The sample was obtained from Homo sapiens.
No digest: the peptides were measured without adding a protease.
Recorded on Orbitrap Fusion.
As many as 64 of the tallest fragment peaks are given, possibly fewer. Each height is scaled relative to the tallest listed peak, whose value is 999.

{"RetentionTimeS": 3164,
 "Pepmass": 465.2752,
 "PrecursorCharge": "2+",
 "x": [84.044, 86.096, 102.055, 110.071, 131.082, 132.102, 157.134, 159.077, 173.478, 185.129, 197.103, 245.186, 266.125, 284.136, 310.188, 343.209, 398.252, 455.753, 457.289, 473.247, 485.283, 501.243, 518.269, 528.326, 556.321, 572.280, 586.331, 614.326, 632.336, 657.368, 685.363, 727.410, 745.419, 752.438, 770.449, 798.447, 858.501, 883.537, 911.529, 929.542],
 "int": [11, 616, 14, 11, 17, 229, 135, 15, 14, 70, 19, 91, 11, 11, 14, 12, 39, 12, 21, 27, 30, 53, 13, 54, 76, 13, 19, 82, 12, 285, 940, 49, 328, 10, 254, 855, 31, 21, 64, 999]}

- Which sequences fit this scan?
  ALGRSAELL
Match confidence: 99%
Could also be: nothing close

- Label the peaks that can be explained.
  - y1 +L, 132.102
- y2 +L, 245.186
- y7, 745.419
- y8 +L, 858.501
- b2 +AL, 185.129
- b4 +GR, 398.252
- b5 +S, 485.283
- b6 +A, 556.321
- b7 +E, 685.363
- b8 +L, 798.447
- y7-H2O, 727.410
- a2, 157.134
- a5, 457.289
- a6, 528.326
- a7, 657.368
- a8, 770.449
- prec, 929.542
- int. SA-CO, 131.082
- int. SA, 159.077
- Imm-E-H2O, 84.044
- Imm-L/I, 86.096
- Imm-E, 102.055

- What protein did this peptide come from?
  Unconventional myosin-X (MYO10, Q9HD67), residues 354 to 362.